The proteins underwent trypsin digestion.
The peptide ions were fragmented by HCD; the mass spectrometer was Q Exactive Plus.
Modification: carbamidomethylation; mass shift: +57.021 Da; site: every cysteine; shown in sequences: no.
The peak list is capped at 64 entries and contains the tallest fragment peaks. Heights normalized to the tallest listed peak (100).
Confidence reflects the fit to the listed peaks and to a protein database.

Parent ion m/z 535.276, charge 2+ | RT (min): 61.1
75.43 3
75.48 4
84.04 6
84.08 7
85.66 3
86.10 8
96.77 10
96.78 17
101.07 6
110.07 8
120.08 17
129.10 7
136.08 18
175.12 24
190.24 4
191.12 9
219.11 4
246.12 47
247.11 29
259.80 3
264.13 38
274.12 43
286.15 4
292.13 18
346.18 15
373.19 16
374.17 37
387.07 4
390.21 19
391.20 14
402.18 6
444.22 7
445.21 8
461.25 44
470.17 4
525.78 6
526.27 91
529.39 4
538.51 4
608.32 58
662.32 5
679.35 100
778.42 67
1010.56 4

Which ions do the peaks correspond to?
175.12 = y(1), 390.21 = y(3), 461.25 = y(4), 608.32 = y(5), 679.35 = y(6), 778.42 = y(7), 292.13 = b(2), 391.20 = b(3), 286.15 = y(2)-NH3, 274.12 = b(2)-H2O, 373.19 = b(3)-H2O, 374.17 = b(3)-NH3, 444.22 = b(4)-H2O, 445.21 = b(4)-NH3, 101.07 = a(1), 264.13 = a(2), 526.27 = precursor-H2O^2, 191.12 = int. AF-CO, 219.11 = int. AF, 84.04 = imm Q-NH3, 120.08 = imm F, 136.08 = imm Y

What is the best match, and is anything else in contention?
QYVAFASQR - firm, 99%

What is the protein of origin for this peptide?
ECA polysaccharide chain length modulation protein (wzzE, P0AG01, Escherichia coli), residues 177 to 185.

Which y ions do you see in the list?
y1, y3, y4, y5, y6 and y7.

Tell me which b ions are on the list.
b2 and b3.